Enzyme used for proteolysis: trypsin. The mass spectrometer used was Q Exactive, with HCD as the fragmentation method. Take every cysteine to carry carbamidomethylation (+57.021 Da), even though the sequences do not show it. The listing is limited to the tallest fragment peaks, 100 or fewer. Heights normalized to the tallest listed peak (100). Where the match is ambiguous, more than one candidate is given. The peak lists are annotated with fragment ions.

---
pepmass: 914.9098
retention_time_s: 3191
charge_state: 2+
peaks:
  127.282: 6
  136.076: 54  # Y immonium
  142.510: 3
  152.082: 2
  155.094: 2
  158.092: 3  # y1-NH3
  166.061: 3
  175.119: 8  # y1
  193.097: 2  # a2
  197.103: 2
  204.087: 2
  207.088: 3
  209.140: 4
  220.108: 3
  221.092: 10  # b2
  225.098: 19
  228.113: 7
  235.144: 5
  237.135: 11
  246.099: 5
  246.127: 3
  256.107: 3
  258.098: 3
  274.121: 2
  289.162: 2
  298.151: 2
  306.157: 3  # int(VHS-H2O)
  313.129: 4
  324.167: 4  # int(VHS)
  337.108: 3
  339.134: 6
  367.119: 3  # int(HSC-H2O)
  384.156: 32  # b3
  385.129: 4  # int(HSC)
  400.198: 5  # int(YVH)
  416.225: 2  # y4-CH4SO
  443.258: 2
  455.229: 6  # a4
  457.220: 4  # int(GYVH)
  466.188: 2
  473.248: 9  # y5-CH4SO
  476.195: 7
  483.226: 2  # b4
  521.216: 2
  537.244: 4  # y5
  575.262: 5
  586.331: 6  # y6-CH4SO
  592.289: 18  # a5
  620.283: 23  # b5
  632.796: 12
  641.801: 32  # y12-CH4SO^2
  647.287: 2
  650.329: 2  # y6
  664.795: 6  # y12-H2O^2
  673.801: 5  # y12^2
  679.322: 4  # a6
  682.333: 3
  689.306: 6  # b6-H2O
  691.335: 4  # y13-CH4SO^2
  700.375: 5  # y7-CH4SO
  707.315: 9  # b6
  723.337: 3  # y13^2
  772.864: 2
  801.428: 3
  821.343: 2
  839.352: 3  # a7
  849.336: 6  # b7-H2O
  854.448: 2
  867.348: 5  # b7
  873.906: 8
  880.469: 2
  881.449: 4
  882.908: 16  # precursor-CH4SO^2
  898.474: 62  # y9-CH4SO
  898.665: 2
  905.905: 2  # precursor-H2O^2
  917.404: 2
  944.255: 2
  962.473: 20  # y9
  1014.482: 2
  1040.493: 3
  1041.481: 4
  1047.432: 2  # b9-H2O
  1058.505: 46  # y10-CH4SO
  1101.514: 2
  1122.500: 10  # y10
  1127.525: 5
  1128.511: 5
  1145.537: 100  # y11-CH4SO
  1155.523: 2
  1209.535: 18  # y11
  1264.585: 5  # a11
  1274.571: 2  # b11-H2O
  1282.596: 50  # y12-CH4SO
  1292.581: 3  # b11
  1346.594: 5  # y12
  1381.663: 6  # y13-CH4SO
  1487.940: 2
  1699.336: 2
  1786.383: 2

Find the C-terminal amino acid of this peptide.
R, arginine.

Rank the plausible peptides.
YGYVHSCPTNLGTGM[+15.9949]R
Estimated confidence: firm, 99%
Runners-up: none

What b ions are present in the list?
b2, b3, b4, b5, b6, b7 and b11.

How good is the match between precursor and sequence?
The m/z should be 914.9089 in theory, so the error is +1.0 ppm.

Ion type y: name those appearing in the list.
y1, y5, y6, y9, y10, y11, y12 and y13.

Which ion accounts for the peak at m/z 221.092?
The ion b2 accounts for m/z 221.092: the first 2 residues (YG), charge 1+.